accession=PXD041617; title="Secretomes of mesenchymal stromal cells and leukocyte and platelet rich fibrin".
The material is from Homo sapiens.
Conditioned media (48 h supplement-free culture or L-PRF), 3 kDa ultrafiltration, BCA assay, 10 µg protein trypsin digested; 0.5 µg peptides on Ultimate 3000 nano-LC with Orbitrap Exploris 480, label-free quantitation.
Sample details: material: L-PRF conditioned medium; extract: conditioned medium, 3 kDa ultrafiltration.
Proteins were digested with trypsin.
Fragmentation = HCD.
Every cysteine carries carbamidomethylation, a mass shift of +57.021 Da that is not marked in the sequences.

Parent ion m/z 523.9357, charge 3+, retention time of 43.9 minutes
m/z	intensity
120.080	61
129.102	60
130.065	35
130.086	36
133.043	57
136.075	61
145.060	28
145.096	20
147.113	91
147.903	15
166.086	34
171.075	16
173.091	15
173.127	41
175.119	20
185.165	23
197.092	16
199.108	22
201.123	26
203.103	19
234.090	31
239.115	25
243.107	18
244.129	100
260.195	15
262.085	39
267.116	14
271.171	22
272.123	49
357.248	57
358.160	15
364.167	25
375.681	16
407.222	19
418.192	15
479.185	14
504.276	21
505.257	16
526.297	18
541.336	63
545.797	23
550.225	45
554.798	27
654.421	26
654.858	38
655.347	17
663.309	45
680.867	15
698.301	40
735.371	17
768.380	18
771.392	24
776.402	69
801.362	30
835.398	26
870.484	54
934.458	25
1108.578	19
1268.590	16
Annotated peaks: y1 = 147.113; y2 = 260.195; y3 = 357.248; y5 = 541.336; y5²⁺ = 271.171; y6 = 654.421; y8 = 870.484; y9²⁺ = 504.276; y10²⁺ = 554.798; y12²⁺ = 654.858; b2 = 262.085; b7 = 801.362; y1-H2O = 129.102; y1-NH3 = 130.086; y10-H2O²⁺ = 545.797; a2 = 234.090; immonium C(cam) = 133.043
ID: TCTVTHTDLPSPLK
Match probability: 99%
Mods: only the fixed ones; Chemical formula: C67H112N18O23S; Calculated mass: 1568.7868 Da; Error: -1.0 ppm; Explained intensity: 37%; Bonds covered: 10 of 13; Precursor neutral mass: 1568.785 Da; Order not shown by the fragments: T1-C2, T3-V4, P10-S11